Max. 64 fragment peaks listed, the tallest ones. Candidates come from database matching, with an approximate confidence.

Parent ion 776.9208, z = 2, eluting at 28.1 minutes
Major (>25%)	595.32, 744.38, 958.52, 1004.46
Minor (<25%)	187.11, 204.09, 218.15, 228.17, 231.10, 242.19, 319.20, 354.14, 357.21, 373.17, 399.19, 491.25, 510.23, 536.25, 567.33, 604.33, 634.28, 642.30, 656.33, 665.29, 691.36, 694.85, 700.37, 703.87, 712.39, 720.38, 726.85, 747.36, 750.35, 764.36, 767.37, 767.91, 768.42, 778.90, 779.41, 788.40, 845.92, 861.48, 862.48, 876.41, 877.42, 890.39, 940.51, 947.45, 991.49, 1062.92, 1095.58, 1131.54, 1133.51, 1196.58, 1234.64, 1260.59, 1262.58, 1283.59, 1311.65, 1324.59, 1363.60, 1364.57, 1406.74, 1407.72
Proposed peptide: IKSEHPGLSIGDTAK - high, 99%
Chemical formula: C67H113N19O23; Calculated monoisotopic mass: 1551.8257 Da; Precursor error: +0.9 ppm; Share of listed intensity explained: 46%; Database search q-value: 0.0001; Source protein: High mobility group protein B2 (HMGB2, P26583); Residues: 113-127; Taxon: Homo sapiens
Fragment ions: 218.15 = y2 +AK, 319.20 = y3 +T, 491.25 = y5 +GD, 604.33 = y6 +I, 691.36 = y7 +S, 861.48 = y9 +GL, 958.52 = y10 +P, 1095.58 = y11 +H, 1311.65 = y13 +SE, 656.33 = y13^2+, 720.38 = y14^2+ +K, 242.19 = b2 +IK, 595.32 = b5 +SEH, 862.48 = b8 +PGL, 1234.64 = b12, 1406.74 = b14 +TA, 703.87 = b14^2+, 940.51 = y10-18, 567.33 = a5, 767.91 = precursor-18^2+, 354.14 = int(SEH), 373.17 = int(SIGD), 768.42 = precursor-18^2+ 13C

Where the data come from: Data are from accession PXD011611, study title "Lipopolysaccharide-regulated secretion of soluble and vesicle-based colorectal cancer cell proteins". The biological material was derived from Homo sapiens. Sample conditions: health: colorectal cancer. The digestion used trypsin. Instrument and fragmentation method: Q Exactive, HCD.